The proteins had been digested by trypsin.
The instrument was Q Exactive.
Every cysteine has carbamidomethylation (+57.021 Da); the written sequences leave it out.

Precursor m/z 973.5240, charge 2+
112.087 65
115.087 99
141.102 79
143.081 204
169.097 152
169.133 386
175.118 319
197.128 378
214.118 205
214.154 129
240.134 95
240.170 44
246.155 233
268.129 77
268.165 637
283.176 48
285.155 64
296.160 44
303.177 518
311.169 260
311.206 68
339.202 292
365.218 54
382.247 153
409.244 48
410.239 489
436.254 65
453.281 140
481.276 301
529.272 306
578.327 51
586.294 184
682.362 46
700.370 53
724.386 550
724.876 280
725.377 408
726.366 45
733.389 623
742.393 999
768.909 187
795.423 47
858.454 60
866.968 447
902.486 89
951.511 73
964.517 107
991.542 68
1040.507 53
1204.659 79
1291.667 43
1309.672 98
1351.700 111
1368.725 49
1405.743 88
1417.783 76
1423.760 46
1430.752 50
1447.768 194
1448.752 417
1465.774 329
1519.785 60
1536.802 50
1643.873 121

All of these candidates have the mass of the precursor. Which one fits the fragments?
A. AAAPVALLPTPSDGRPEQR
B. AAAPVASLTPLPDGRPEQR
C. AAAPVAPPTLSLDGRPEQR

C, which is AAAPVAPPTLSLDGRPEQR. Match counts for b and y ions: 18 for A, 18 for B and 20 for C.

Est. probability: 0.99
Interpreted peaks: 175.118 -> y(1), 303.177 -> y(2), 529.272 -> y(4), 742.393 -> y(6), 1368.725 -> y(12), 1465.774 -> y(13), 733.389 -> y(13)++, 1536.802 -> y(14), 768.909 -> y(14)++, 866.968 -> y(16)++, 902.486 -> y(17)++, 143.081 -> b(2), 214.118 -> b(3), 311.169 -> b(4), 410.239 -> b(5), 481.276 -> b(6), 578.327 -> b(7), 1204.659 -> b(13), 1417.783 -> b(15), 1643.873 -> b(17), 724.386 -> y(6)-H2O, 1040.507 -> y(9)-NH3, 1351.700 -> y(12)-NH3, 1447.768 -> y(13)-H2O, 1448.752 -> y(13)-NH3, 724.876 -> y(13)-NH3++, 1519.785 -> y(14)-NH3, 858.454 -> y(16)-NH3++, 115.087 -> a(2), 283.176 -> a(4), 382.247 -> a(5), 453.281 -> a(6), 964.517 -> precursor-H2O++, 141.102 -> internal AP-CO, 169.097 -> internal AP, 169.133 -> internal PV-CO, 197.128 -> internal PV, 240.134 -> internal AAP, 268.165 -> internal APV, 296.160 -> internal PPT, 339.202 -> internal AAPV, 365.218 -> internal PVAP, 409.244 -> internal PPTL, 112.087 -> immonium R-NH3, 725.377 -> y(13)-NH3++ isotope